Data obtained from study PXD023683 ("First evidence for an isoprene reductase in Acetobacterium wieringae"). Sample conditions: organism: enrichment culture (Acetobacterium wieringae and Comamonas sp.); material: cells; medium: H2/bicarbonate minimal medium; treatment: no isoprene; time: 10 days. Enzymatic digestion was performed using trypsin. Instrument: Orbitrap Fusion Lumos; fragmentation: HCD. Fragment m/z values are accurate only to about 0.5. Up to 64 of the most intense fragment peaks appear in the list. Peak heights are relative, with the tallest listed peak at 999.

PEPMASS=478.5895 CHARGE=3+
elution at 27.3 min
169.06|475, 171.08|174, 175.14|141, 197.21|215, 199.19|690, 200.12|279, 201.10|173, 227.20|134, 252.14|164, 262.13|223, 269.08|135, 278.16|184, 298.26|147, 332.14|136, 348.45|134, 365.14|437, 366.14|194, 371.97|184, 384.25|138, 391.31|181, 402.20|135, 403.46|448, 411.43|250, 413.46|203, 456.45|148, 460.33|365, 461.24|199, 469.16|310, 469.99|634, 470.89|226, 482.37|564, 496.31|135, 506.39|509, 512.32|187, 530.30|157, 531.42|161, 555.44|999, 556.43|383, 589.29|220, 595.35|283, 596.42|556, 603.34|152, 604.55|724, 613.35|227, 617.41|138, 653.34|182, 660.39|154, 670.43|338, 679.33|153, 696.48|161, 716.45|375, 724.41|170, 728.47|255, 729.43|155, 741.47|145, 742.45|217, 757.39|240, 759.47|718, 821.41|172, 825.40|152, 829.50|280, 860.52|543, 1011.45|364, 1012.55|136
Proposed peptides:
1. IIPVADAHHDFAK (prob. 99%)
Theoretical neutral mass: 1432.7463 Da; Precursor error: +0.3 ppm; Share of listed intensity explained: 22%; Cleavages seen: 5 of 12; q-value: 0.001; Precursor neutral mass: 1432.747 Da; Specificity: one end was not made by the enzyme
Peaks accounted for: 365.14 (y3 +FAK), 617.41 (y5 +HD), 825.40 (y7 +AH), 413.46 (y7^2+), 1011.45 (y9 +AD), 506.39 (y9^2+), 604.55 (y11^2+ +PV), 403.46 (y11^3+), 227.20 (b2 +II), 199.19 (a2), 1012.55 (y9 13C)